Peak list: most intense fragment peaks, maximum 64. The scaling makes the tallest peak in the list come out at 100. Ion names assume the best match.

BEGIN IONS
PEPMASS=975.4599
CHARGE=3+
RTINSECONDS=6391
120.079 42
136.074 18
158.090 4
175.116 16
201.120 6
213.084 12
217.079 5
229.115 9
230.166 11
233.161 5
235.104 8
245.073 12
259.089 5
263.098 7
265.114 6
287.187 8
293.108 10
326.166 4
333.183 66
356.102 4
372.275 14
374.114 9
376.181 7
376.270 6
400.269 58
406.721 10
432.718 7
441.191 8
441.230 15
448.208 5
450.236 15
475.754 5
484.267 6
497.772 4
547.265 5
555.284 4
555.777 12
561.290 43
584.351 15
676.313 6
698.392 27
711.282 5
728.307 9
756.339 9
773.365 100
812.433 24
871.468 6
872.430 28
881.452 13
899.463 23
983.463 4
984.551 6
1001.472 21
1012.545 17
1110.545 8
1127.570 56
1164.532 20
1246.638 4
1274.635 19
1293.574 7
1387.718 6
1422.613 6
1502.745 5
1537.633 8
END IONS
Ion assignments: 175.116 is y1; 333.183 is y3; 448.208 is y4; 561.290 is y5; 676.313 is y6; 773.365 is y7; 872.430 is y8; 1001.472 is y9; 1164.532 is y10; 1293.574 is y11; 1422.613 is y12; 1537.633 is y13; 287.187 is b1; 400.269 is b2; 584.351 is b4; 698.392 is b5; 812.433 is b6; 899.463 is b7; 1012.545 is b8; 1127.570 is b9; 1274.635 is b10; 1387.718 is b11; 1502.745 is b12; 158.090 is y1-NH3; 756.339 is y7-NH3; 983.463 is y9-H2O; 881.452 is b7-H2O; 1110.545 is b9-NH3; 372.275 is a2; 871.468 is a7; 984.551 is a8; 1246.638 is a10; 201.120 is internal-SL; 213.084 is internal-PD; 217.079 is internal-DE-CO; 229.115 is internal-LD; 235.104 is internal-DF-CO; 245.073 is internal-DE; 259.089 is internal-EE; 263.098 is internal-DF; 265.114 is internal-EY-CO; 293.108 is internal-EY; 326.166 is internal-EVP; 356.102 is internal-DEE-H2O; 374.114 is internal-DEE; 376.181 is internal-LDF; 441.191 is internal-EVPD; 120.079 is imm(F); 136.074 is imm(Y); 230.166 is intact tag
Ranked matches: {"(tmt)-GLPSNNSLDFLDEEYEVPDLDGTR": "99%"}
Molecular formula: C124[13C]4H195N30[15N]O47; Calculated mass: 2923.3926 Da; Precursor mass error: -11.9 ppm; Explained intensity: 89%; Backbone bonds with an ion: 21 of 23; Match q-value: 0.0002; Measured neutral mass: 2923.358 Da

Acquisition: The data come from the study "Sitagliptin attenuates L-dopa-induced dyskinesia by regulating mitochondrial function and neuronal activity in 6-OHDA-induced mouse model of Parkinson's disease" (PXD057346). Sample origin: Mus musculus. Protease used: trypsin. Acquisition details: instrument Orbitrap Exploris 240, fragmentation HCD.